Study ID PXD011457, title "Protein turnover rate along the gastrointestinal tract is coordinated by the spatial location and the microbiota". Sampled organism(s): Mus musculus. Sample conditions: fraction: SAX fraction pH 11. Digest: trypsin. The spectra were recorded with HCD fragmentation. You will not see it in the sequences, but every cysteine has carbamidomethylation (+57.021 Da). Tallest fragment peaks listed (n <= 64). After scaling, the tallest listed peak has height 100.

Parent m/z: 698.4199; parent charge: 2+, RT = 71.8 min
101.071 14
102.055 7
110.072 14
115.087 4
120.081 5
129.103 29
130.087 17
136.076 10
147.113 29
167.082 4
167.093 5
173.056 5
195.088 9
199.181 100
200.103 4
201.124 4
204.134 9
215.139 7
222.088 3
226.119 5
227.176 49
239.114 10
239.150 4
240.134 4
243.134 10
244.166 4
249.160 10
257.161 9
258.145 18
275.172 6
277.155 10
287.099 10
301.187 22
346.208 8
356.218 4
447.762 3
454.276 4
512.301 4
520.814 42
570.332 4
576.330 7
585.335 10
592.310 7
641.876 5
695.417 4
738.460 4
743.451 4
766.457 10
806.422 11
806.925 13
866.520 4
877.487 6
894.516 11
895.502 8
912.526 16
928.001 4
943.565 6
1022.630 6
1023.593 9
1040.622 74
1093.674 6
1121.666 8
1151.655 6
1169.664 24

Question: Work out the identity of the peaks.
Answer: [(147.113, "y1 +K"), (275.172, "y2 +Q"), (346.208, "y3 +A"), (743.451, "y6 +RQL"), (943.565, "y8 +SL"), (1040.622, "y9 +P"), (520.814, "y9++"), (1169.664, "y10 +E"), (585.335, "y10++"), (641.876, "y11++ +I"), (227.176, "b2 +II"), (356.218, "b3 +E"), (1121.666, "b10"), (129.103, "y1-H2O"), (130.087, "y1-NH3"), (257.161, "y2-H2O"), (258.145, "y2-NH3"), (1023.593, "y9-NH3"), (512.301, "y9-NH3++"), (1151.655, "y10-H2O"), (576.330, "y10-H2O++"), (199.181, "a2"), (1093.674, "a10"), (200.103, "internal AQ"), (201.124, "internal SL"), (215.139, "internal IE-CO"), (243.134, "internal IE"), (454.276, "internal PSLR"), (695.417, "internal PSLRQL"), (101.071, "imm Q"), (102.055, "imm E")]

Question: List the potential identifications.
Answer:
1. IIEPSLRQLAQK, 99%

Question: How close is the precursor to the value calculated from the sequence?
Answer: The error is +0.5 ppm relative to the theoretical m/z of 698.4196.